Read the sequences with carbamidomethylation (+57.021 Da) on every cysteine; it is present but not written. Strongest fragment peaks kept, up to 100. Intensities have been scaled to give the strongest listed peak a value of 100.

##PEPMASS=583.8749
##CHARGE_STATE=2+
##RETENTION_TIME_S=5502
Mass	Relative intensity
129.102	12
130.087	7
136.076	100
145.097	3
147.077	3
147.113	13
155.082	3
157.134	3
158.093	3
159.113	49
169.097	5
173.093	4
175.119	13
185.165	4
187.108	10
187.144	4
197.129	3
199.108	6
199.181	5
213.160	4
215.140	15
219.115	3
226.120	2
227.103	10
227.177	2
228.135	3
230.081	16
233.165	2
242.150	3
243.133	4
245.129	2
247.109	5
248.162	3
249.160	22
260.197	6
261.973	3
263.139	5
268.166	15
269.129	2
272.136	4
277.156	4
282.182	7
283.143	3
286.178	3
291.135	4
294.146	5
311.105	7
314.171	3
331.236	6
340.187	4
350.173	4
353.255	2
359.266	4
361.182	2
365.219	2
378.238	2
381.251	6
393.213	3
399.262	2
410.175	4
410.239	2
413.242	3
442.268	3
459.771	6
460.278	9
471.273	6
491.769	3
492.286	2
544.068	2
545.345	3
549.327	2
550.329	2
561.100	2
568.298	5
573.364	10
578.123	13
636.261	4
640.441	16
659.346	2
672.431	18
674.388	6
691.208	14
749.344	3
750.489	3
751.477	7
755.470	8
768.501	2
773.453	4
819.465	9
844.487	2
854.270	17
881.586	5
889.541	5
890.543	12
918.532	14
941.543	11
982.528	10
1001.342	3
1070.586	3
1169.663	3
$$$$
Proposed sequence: ATILQPAIVLK [0.90]
Modified residues: none
Molecular formula: C55H99N13O14
Calculated monoisotopic mass: 1165.7434 Da
Precursor mass error: -7.0 ppm
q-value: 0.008
Measured neutral mass: 1165.735 Da
Residues the ladder does not order: A1-T2, P6-I8
Ions assigned:
129.102,y1-H2O
130.087,y1-NH3
145.097,a2
147.113,y1
155.082,b2-H2O
173.093,b2
260.197,y2
268.166,b3-H2O
286.178,b3
359.266,y3
381.251,b4-H2O
399.262,b4
640.441,y6
751.477,y7-NH3
768.501,y7
881.586,y8
890.543,b9-NH3
Looks chimeric with: SVYM[+15.9949]VIEALK (2+, m/z 584.82): b2 187.108, y3 331.236, b3 350.173, y4 460.278, y5 573.364, y6 672.431, y7 819.465, y8 982.528

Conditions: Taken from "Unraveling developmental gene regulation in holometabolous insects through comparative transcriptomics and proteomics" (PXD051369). Species of origin: Bombyx mori. Sample details: material: whole animal; time: pupa, day 3 post-pupation; stage: pupa. The peptides come from proteins digested with trypsin. These are HCD spectra acquired on Orbitrap Exploris 480.